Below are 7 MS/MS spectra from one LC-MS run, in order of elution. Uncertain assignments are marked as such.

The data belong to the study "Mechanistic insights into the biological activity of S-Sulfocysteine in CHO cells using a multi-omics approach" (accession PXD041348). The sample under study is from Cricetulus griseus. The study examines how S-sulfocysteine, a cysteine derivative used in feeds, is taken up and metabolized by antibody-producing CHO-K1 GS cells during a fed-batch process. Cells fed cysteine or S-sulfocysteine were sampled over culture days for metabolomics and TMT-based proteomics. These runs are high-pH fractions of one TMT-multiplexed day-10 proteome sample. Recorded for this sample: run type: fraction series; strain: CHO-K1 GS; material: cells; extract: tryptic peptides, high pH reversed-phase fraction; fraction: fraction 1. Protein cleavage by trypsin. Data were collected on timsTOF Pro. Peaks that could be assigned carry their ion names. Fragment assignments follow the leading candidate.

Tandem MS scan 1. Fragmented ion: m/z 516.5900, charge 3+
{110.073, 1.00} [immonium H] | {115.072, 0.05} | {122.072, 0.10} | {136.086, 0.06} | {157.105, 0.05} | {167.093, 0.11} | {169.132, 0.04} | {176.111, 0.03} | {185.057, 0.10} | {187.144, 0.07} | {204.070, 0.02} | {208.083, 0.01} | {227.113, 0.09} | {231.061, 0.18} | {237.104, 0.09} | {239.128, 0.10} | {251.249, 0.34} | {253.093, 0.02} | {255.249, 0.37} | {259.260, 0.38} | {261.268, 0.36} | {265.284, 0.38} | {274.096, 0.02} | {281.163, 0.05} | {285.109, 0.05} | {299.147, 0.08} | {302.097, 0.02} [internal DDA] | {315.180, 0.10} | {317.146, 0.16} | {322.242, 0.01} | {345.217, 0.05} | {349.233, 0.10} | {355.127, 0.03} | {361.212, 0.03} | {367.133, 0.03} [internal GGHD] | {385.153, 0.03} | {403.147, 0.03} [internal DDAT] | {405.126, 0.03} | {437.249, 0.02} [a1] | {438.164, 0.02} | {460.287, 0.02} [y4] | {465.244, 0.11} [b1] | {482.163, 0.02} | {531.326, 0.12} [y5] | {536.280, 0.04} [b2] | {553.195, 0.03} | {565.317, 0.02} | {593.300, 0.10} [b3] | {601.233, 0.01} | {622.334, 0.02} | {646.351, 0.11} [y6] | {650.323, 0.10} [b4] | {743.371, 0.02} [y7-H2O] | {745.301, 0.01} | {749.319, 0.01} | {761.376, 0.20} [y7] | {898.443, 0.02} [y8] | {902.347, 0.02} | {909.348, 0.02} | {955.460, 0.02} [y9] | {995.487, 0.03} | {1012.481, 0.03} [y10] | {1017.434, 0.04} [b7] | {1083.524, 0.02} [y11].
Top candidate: (+304.21)-C(+57.02)AGGHDDATLAR
Certainty: confident
Molecular formula: C56[13C]7H103N19[15N]2O22S; Intensity explained: 34%; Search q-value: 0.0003; Protein match: DNA ligase (Lig3, G3GTU1)

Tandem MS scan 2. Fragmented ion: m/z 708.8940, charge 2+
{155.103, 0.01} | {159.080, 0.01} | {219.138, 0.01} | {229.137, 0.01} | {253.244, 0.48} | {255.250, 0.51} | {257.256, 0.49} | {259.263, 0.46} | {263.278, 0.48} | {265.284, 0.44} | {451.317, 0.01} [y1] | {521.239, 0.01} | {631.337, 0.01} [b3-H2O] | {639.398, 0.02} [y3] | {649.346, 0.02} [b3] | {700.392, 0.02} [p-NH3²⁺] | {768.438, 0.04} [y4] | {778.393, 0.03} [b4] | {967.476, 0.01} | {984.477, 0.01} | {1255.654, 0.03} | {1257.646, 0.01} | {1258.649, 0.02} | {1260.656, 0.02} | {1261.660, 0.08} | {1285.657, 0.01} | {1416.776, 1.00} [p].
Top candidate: (+304.21)-ESQESTK(+304.21)
Certainty: probable
Molecular formula: C47[13C]14H103N11[15N]4O22; Intensity explained: 27%; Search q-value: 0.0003

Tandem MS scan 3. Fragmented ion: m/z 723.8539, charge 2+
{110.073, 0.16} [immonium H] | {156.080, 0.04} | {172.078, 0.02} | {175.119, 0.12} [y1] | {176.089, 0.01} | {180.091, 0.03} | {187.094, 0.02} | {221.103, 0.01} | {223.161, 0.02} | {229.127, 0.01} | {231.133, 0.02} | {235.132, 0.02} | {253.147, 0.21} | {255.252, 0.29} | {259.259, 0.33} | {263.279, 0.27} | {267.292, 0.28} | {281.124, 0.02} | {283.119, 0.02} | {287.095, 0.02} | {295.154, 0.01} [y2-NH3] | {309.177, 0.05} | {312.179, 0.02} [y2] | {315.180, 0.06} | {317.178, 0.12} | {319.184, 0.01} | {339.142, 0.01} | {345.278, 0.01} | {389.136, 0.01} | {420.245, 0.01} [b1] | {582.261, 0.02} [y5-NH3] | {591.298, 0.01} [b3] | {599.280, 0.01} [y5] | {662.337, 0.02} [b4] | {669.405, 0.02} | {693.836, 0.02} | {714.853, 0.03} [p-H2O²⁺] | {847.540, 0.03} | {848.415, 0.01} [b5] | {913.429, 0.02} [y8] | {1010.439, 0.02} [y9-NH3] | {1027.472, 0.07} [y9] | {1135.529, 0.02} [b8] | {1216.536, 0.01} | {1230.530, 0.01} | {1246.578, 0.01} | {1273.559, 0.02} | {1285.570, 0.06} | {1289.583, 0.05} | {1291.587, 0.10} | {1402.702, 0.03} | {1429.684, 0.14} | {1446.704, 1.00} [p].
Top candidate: (+304.21)-DNGAWGTEHR
Certainty: probable
Molecular formula: C55[13C]7H92N18[15N]2O20; Intensity explained: 40%; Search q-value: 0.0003; Protein match: Galectin-1 (LGALS1, P48538)

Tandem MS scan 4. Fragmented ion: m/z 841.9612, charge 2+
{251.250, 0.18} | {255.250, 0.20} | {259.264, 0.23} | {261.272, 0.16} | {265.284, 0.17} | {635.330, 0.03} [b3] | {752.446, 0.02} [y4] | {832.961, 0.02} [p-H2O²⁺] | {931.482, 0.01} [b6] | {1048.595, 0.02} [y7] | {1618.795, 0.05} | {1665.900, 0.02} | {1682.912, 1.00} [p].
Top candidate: (+304.21)-DSQPAQTAEK(+304.21)
Certainty: possible

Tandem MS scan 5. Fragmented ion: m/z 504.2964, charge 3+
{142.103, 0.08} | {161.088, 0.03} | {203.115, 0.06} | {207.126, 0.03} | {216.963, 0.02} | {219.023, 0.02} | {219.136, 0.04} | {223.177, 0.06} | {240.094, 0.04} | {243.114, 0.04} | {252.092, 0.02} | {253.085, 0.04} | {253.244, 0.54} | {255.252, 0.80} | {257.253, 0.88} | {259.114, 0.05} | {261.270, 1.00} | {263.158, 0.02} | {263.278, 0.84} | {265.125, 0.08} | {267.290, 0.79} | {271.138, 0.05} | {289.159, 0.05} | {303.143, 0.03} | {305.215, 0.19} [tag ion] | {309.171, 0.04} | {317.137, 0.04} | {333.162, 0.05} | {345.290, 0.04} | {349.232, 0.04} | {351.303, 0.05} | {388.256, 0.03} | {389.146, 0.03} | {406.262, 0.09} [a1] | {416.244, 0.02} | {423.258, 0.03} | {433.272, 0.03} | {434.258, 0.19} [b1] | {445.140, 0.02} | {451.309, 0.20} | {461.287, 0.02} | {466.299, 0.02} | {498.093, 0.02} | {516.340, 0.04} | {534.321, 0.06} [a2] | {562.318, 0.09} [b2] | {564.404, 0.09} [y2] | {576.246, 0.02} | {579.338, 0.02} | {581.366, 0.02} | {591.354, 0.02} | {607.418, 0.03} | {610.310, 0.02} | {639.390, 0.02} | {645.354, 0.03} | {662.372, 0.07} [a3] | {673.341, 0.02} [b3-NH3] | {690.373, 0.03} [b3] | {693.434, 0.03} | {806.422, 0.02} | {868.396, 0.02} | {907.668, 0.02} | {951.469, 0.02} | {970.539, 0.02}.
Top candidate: (+304.21)-EQQQELK(+304.21)
Certainty: probable
Molecular formula: C53[13C]14H113N13[15N]4O21; Intensity explained: 11%; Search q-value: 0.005; Protein match: Calcium-binding and coiled-coil domain-containing protein 2 (Calcoco2, G3HJN1)

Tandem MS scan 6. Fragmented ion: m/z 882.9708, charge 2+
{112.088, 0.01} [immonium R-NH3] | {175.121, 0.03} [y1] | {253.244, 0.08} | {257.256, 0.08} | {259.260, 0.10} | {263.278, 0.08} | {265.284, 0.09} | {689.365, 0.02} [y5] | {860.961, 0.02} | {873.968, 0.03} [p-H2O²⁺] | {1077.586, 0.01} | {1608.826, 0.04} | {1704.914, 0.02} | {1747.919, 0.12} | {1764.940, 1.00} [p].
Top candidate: (+304.21)-TEAILEDEQTRR
Certainty: possible

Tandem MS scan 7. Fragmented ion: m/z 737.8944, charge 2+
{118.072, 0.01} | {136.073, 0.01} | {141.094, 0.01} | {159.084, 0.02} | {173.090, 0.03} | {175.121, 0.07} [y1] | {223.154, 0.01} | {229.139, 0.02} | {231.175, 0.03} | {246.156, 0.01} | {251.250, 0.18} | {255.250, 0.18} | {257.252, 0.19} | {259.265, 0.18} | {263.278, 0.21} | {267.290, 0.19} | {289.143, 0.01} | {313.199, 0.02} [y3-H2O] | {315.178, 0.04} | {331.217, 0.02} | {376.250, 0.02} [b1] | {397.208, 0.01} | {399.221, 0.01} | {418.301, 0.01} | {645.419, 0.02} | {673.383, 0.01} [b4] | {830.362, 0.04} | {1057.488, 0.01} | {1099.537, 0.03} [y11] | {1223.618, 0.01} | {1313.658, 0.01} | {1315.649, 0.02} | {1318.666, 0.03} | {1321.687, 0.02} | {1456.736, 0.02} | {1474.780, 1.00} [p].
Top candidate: (+304.21)-APEALGGEDGVR
Certainty: probable
Molecular formula: C56[13C]7H104N16[15N]2O22; Intensity explained: 42%; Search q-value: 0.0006